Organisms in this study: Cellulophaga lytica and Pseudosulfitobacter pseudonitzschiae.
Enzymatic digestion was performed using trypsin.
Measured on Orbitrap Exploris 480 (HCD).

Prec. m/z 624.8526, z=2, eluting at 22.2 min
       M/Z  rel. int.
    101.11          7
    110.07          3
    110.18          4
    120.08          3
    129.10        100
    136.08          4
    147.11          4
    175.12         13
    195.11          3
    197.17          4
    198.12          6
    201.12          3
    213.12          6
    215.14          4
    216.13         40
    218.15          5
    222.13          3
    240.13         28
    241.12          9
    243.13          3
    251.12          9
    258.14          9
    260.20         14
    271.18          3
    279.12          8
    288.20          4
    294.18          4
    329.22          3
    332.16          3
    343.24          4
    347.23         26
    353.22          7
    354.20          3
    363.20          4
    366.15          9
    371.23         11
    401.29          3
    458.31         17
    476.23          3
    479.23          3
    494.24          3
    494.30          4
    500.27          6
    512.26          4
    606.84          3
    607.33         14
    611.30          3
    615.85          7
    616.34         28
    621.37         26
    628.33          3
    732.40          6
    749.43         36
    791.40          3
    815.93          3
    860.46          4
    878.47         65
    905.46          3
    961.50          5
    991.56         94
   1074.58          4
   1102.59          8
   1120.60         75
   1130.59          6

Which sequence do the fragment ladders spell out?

With m/z 624.8526 and charge 2+, the precursor has a neutral mass of 1247.691 Da.

y series read C-terminus first; origin at water plus a proton (19.018):
y1 175.12: +156.10 = R
y2 288.20: +113.08 = L/I
y3 401.29: +113.09 = L/I
y4 458.31: +57.02 = G
y5 621.37: +163.06 = Y
y6 749.43: +128.06 = Q
y7 878.47: +129.04 = E
y8 991.56: +113.09 = L/I
y9 1120.60: +129.04 = E
Last y ion to MH+: 128.10 = K

b-ion ladder, read starting at the N-terminus, from a single proton (1.007):
b2 258.14: +257.13 = a gap that may be A + W, or E + K, or R + T (this step gives no order)
b3 371.23: +113.09 = L/I
b4 500.27: +129.04 = E
b5 628.33: +128.06 = Q
b6 791.40: +163.07 = Y
b8 961.50: +170.10 = a gap that may be A + V, or G + L/I (this step gives no order)
b9 1074.58: +113.08 = L/I
From the final b ion to the full peptide (MH+, water subtracted): 156.11 = R

So the match is KEIEQYGILR, and its mass works out to 1247.687 Da. The masses do not tell L from I, so that choice is not read from the ladders.

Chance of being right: 0.99
Peak labels: a1 = 101.11; imm(Y) = 136.08; y1 = 175.12; int EI-28 = 215.14; b2-18 = 240.13; b2-17 = 241.12; int EI = 243.13; b2 = 258.14; y2-17 = 271.18; y2 = 288.20; a3 = 343.24; b3-18 = 353.22; b3-17 = 354.20; b3 = 371.23; y3 = 401.29; y4 = 458.31; b4 = 500.27; b5-17 = 611.30; parent-18(2+) = 615.85; parent-17(2+) = 616.34; y5 = 621.37; b5 = 628.33; y6-17 = 732.40; y6 = 749.43; b6 = 791.40; y7-18 = 860.46; y7 = 878.47; b8 = 961.50; y8 = 991.56; b9 = 1074.58; y9-18 = 1102.59; y9 = 1120.60